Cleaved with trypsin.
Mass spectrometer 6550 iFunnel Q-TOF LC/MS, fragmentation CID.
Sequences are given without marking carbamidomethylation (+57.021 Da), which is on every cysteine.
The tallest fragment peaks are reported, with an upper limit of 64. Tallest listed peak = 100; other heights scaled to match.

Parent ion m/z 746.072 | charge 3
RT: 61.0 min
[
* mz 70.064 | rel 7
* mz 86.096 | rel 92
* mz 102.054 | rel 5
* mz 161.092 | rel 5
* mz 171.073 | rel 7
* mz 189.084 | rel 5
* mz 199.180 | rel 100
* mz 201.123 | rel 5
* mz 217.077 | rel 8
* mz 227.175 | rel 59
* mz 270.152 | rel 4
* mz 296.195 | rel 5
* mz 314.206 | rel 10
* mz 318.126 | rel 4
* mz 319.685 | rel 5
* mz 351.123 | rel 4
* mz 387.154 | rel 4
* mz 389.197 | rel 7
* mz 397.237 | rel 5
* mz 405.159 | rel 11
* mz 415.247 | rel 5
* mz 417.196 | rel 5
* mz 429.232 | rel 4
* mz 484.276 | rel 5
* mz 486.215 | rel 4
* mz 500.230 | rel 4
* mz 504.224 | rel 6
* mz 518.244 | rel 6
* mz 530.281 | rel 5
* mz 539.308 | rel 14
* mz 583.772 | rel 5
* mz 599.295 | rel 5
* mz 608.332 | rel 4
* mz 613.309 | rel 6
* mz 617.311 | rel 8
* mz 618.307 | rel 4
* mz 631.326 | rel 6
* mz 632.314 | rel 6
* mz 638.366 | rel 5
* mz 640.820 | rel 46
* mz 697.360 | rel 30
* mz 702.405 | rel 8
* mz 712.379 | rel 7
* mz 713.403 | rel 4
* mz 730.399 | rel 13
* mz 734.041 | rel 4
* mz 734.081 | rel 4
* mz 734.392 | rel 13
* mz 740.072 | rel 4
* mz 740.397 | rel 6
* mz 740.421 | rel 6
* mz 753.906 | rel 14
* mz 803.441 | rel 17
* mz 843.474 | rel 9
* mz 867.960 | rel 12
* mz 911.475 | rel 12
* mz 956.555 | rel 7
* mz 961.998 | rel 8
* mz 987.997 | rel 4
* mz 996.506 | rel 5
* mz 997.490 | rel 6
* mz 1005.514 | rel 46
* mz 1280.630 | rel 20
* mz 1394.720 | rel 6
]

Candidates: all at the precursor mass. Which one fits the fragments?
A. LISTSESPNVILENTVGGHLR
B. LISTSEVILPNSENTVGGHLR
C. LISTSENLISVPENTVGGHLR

Best fit: B

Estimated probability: 99%
Ion assignments: 539.308 = y5, 270.152 = y5^2, 638.366 = y6, 319.685 = y6^2, 1280.630 = y12, 640.820 = y12^2, 697.360 = y13^2, 753.906 = y14^2, 803.441 = y15^2, 867.960 = y16^2, 911.475 = y17^2, 961.998 = y18^2, 1005.514 = y19^2, 227.175 = b2, 314.206 = b3, 415.247 = b4, 631.326 = b6, 730.399 = b7, 843.474 = b8, 956.555 = b9, 583.772 = y11-NH3^2, 632.314 = y12-NH3^2, 996.506 = y19-H2O^2, 296.195 = b3-H2O, 397.237 = b4-H2O, 484.276 = b5-H2O, 613.309 = b6-H2O, 712.379 = b7-H2O, 199.180 = a2, 702.405 = a7, 740.072 = precursor-H2O^3, 740.397 = precursor-NH3^3, 201.123 = internal IS, 318.126 = internal TSE, 405.159 = internal STSE, 417.196 = internal TSEV, 429.232 = internal SEVI, 70.064 = imm(P), 86.096 = imm(L/I), 102.054 = imm(E)